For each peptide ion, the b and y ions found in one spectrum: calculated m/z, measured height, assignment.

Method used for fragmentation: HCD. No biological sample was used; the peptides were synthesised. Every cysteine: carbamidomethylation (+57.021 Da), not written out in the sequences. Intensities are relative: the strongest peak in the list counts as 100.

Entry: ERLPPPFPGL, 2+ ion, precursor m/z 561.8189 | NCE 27
132.102	1	y1
189.123	1	y2
286.176	83	y3
297.174	6	b5++
345.700	5	b6++
399.235	4	b3
419.235	2	b7++
433.245	1	y4
467.761	1	b8++
496.288	3	b4
497.298	1	y9++
530.297	1	y5
593.341	1	b5
627.350	3	y6
690.393	1	b6
724.403	3	y7
837.462	100	b7
991.536	2	b9

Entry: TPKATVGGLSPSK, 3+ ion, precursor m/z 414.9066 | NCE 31
147.113	33	y1
199.108	9	b2
234.145	24	y2
266.160	6	y5++
327.203	10	b3
331.198	100	y3
398.240	13	b4
418.230	80	y4
499.287	65	b5
531.314	13	y5
588.335	22	y6
598.356	8	b6
645.357	80	y7
655.377	5	b7
712.399	22	b8
744.425	5	y8
825.483	5	b9
916.510	6	y10

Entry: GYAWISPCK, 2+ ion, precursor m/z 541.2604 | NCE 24
147.113	4	y1
221.092	47	b2
292.129	40	b3
307.143	4	y2
395.699	13	y6++
404.196	29	y3
431.218	15	y7++
478.208	25	b4
491.228	83	y4
512.750	2	y8++
591.293	12	b5
604.312	100	y5
678.325	4	b6
775.377	1	b7
790.392	72	y6
861.429	65	y7
935.408	2	b8

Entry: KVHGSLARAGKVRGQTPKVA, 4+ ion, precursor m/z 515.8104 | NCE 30
189.123	23	y2
228.171	7	b2
365.230	6	b3
414.271	2	y4
425.256	2	b8++
549.657	34	b16+++
566.004	20	y17+++
582.008	36	b17+++
606.365	6	y12++
611.690	72	y18+++
624.706	100	b18+++
644.713	24	y19+++
657.729	3	b19+++
823.982	5	b16++
848.502	4	y17++
849.505	2	b8
872.508	4	b17++

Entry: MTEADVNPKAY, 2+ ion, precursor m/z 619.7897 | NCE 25
182.081	18	y1
233.095	53	b2
253.118	18	y2
362.138	19	b3
381.213	7	y3
433.175	11	b4
478.266	68	y4
493.734	3	b9++
503.746	5	y9++
529.253	11	b10++
548.202	15	b5
554.269	15	y10++
592.309	37	y5
647.271	8	b6
691.377	22	y6
761.313	12	b7
806.404	45	y7
858.366	2	b8
877.441	65	y8
986.461	4	b9
1006.484	100	y9
1057.498	9	b10
1107.532	46	y10

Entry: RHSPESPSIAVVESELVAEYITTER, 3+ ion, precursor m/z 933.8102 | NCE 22
175.119	5	y1
304.162	6	y2
405.209	18	y3
506.257	31	y4
531.770	14	b10++
581.304	22	b11++
619.341	16	y5
695.360	19	b13++
738.876	7	b14++
782.404	21	y6
803.397	62	b15++
859.939	98	b16++
909.473	100	b17++
911.447	53	y7
944.992	62	b18++
982.484	58	y8
1009.513	28	b19++
1081.552	38	y9
1091.045	33	b20++
1147.587	42	b21++
1194.636	17	y10
1198.111	16	b22++
1323.679	9	y11
1410.711	14	y12

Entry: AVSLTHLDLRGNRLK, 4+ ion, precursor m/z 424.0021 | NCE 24
147.113	1	y1
171.113	11	b2
258.145	1	b3
260.197	1	y2
286.187	1	y7+++
372.235	1	y6++
407.911	4	y10+++
428.777	58	y7++
441.593	14	y11+++
479.288	5	y12+++
486.291	2	y8++
508.299	100	y13+++
516.299	1	b14+++
541.321	10	y14+++
542.833	6	y9++
587.362	1	y5
611.362	11	y10++
661.886	26	y11++
718.428	2	y12++
761.944	1	y13++
856.548	1	y7

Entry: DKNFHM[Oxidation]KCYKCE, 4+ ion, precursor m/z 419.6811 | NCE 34
148.060	100	y1
244.129	42	b2
308.091	80	y2
321.653	41	b5++
358.172	36	b3
395.171	39	b6++
436.186	58	y3
440.184	9	y9+++
444.191	14	y6++
456.878	31	b10+++
459.219	20	b7++
505.241	13	b4
510.221	16	b11+++
517.709	40	y7++
586.238	31	y8++
599.249	30	y4
620.766	21	b9++
642.299	14	b5
684.813	14	b10++
759.280	18	y5

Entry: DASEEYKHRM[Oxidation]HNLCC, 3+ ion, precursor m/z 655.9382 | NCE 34
179.048	100	y1
187.071	60	b2
274.103	9	b3
339.079	66	y2
403.146	4	b4
452.163	5	y3
532.189	5	b5
572.234	4	y8++
636.281	6	y9++
700.804	6	b11++
703.265	6	y5
717.813	13	y10++
757.826	21	b12++
814.368	14	b13++
846.856	11	y12++
890.372	40	y13++
894.383	8	b14++
1006.402	4	y7
1143.460	6	y8

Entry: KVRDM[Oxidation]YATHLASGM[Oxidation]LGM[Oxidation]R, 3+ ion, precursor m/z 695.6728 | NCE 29
175.119	28	y1
379.176	6	y3
440.721	5	b7++
491.245	11	b8++
492.260	7	y4
499.299	8	b4
552.768	20	y10++
559.774	98	b9++
616.316	100	b10++
651.835	47	b11++
720.342	12	y13++
723.862	10	b13++
783.349	37	y7
854.386	68	y8
880.435	7	b7
967.470	29	y9
981.482	21	b8
1118.541	6	b9

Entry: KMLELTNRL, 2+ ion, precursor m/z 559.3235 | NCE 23
132.102	19	y1
260.143	26	b2
373.227	12	b3
402.246	8	y3
502.269	12	b4
503.294	35	y4
615.353	11	b5
616.378	30	y5
745.420	41	y6
858.504	93	y7
989.545	100	y8

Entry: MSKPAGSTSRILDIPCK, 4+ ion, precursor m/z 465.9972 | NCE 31
147.113	31	y1
202.602	6	y3++
219.080	3	b2
307.143	19	y2
347.175	3	b3
404.196	90	y3
444.228	10	b4
448.903	2	b13+++
502.253	3	b10++
505.605	50	y14+++
507.792	3	y8++
515.265	3	b5
517.280	46	y4
548.303	12	y15+++
551.308	16	y9++
558.795	2	b11++
572.286	3	b6
572.292	3	b16+++
601.832	14	y10++
615.337	3	b12++
632.307	7	y5
645.348	9	y11++
672.851	13	b13++
673.858	29	y12++
709.377	20	y13++
729.393	4	b14++
745.391	4	y6
757.903	100	y14++
1014.576	5	y8

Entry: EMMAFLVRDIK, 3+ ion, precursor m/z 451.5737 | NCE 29
147.113	45	y1
260.197	100	y2
261.090	4	b2
315.700	2	y5++
372.242	12	y6++
445.777	40	y7++
481.295	58	y8++
531.325	10	y4
546.815	43	y9++
630.393	24	y5
743.477	35	y6
890.546	20	y7
961.583	12	y8